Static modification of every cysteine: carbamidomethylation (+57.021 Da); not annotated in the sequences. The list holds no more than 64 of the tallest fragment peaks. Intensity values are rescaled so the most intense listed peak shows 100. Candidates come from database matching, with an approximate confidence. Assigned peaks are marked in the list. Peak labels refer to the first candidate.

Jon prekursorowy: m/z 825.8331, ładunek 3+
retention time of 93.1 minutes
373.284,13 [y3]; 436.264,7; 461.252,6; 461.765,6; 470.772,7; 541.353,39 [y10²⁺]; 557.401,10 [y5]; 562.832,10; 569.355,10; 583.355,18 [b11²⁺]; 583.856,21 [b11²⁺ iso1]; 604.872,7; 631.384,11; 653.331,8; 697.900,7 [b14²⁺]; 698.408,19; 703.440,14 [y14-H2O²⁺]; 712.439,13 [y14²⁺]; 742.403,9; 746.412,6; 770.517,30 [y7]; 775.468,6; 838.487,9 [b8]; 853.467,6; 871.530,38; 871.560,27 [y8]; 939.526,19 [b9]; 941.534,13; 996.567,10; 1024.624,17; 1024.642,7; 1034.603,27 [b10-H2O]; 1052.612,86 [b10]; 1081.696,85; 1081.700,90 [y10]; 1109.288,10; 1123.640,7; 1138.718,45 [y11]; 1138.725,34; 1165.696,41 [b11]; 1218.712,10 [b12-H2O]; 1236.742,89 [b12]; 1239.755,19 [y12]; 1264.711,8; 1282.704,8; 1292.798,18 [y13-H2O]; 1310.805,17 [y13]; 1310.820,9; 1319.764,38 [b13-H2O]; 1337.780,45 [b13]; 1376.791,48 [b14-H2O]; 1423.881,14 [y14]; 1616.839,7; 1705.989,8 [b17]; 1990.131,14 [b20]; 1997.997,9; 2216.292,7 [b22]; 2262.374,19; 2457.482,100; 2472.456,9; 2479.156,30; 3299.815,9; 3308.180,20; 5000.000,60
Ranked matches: {"ITDVGRPVTLIATGPLTNVALLLK": "99%"}
Molecular formula: C113H199N29O32 | Calculated mass: 2474.4836 Da | Precursor error: -2.5 ppm | Share of listed intensity explained: 57% | Cleavages seen: 13 of 23 | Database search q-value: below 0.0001 | Order not fixed by the main ion series: I1-V8, P15-L16, N18-V19, L23-K24

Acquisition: The sample was prepared from Adineta vaga. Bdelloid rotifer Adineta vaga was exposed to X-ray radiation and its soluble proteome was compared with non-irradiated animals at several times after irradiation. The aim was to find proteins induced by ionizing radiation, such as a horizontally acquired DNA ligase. Conditions of this sample: material: whole animal soluble protein extract. Proteins were digested with trypsin. Mass spectrometer used: timsTOF Pro.